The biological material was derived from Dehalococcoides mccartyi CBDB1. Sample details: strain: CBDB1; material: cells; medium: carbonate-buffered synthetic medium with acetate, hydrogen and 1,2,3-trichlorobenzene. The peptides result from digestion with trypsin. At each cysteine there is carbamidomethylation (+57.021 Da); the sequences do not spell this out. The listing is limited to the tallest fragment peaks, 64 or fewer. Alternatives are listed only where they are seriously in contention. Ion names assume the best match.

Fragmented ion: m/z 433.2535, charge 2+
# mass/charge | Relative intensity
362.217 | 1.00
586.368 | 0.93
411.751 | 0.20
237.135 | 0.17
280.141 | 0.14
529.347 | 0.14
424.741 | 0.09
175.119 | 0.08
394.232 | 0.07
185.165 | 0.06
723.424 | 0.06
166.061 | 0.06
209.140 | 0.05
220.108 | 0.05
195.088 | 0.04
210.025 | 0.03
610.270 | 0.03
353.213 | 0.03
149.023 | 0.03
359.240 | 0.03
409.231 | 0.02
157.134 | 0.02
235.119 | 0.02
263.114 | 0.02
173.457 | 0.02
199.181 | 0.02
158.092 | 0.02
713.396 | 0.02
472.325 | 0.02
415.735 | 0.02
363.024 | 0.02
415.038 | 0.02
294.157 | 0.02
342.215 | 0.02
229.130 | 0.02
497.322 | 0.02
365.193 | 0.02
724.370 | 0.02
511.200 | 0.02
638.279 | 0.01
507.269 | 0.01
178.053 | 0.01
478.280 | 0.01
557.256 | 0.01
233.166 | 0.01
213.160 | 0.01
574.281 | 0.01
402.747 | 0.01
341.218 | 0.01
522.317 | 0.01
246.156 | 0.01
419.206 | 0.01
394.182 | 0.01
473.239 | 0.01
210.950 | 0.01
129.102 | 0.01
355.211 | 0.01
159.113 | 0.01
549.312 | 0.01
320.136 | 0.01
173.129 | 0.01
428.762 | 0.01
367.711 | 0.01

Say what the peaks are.
175.119 y_1+ +R, 246.156 y_2+ +A, 359.240 y_3+ +L, 472.325 y_4+ +I, 529.347 y_5+ +G, 586.368 y_6+ +G, 723.424 y_7+ +H, 362.217 y_7++, 280.141 b_2+ +[Carbamyl]-VH, 394.182 b_4+ +GG, 507.269 b_5+ +I, 158.092 y_1-NH3+, 229.130 y_2-NH3+, 342.215 y_3-NH3+, 424.741 prec-NH3++, 195.088 internal HG, 341.218 internal GGIL, 365.193 internal HGGI

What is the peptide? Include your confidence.
[Carbamyl]-VHGGILAR, probability 90%

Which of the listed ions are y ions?
y1, y2, y3, y4, y5, y6 and y7.

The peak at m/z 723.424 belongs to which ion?
That peak, m/z 723.424, is y_7+: the last 7 residues (HGGILAR), charge 1+.